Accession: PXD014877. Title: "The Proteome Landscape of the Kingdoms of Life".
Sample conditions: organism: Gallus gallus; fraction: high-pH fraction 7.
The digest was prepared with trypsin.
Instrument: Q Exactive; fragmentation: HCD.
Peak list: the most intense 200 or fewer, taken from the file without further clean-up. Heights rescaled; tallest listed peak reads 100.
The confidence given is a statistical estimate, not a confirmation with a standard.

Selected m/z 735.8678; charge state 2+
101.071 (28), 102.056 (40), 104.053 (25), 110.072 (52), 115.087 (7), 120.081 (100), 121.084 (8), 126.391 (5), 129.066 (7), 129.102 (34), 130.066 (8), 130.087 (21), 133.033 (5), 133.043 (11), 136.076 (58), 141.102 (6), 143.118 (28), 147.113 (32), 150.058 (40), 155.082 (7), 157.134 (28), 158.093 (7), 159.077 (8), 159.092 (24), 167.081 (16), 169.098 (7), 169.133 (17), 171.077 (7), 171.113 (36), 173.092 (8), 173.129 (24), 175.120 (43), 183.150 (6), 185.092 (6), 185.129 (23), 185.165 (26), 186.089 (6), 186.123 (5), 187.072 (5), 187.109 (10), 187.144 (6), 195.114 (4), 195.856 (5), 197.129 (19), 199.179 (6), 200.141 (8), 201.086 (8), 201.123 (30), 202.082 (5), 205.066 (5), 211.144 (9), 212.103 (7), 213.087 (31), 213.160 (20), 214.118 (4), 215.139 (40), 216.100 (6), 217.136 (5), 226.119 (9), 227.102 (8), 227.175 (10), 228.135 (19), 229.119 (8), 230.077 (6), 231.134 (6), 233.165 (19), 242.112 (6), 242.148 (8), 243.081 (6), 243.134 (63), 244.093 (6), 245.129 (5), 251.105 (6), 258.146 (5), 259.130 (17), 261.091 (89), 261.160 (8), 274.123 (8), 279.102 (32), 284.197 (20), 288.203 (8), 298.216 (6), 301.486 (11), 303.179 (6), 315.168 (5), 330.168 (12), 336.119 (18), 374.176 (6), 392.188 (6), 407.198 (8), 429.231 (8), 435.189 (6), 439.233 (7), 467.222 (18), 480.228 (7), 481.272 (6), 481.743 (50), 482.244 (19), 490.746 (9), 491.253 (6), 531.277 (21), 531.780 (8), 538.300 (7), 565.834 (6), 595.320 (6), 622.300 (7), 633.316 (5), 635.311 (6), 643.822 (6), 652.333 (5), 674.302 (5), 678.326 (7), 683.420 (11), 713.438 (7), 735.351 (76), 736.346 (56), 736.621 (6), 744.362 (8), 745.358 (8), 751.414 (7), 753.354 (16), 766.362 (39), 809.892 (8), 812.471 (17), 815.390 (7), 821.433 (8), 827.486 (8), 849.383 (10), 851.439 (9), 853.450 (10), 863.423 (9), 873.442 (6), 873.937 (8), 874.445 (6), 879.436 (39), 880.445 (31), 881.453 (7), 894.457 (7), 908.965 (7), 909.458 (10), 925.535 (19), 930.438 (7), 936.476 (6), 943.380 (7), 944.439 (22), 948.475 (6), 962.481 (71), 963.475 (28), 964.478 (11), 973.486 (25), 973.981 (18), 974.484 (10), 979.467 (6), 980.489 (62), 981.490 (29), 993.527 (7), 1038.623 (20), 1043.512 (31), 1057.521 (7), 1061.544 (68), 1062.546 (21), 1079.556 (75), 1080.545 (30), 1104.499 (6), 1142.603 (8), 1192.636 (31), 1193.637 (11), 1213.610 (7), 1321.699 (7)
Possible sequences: {"LDTHPAMITVLEM": "near certain, 99%"}
Chemical formula: C64H107N15O20S2; Monoisotopic mass: 1469.7258 Da; Error: -3.2 ppm; Explained intensity: 35%; Bond coverage: 10 of 12; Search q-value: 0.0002
Peak assignments: 102.056 = Imm-E, 104.053 = Imm-M, 110.072 = Imm-H, 150.058 = y1, 201.123 = a2, 229.119 = b2, 261.091 = y2-H2O, 279.102 = y2, 330.168 = b3, 374.176 = y3-H2O, 392.188 = y3, 439.233 = a4, 467.222 = b4, 481.743 = b9-H2O^2+, 482.244 = b9-H2O^2+ isotope, 490.746 = b9^2+, 531.277 = b10-H2O^2+, 531.780 = b10-H2O^2+ isotope, 635.311 = b6, 652.333 = b12-H2O^2+, 766.362 = b7, 879.436 = b8, 880.445 = b8 isotope, 881.453 = b8 2nd isotope, 962.481 = b9-H2O, 980.489 = b9, 981.490 = b9 isotope, 1061.544 = b10-H2O, 1062.546 = b10-H2O isotope, 1079.556 = b10, 1192.636 = b11, 1193.637 = b11 isotope, 1321.699 = b12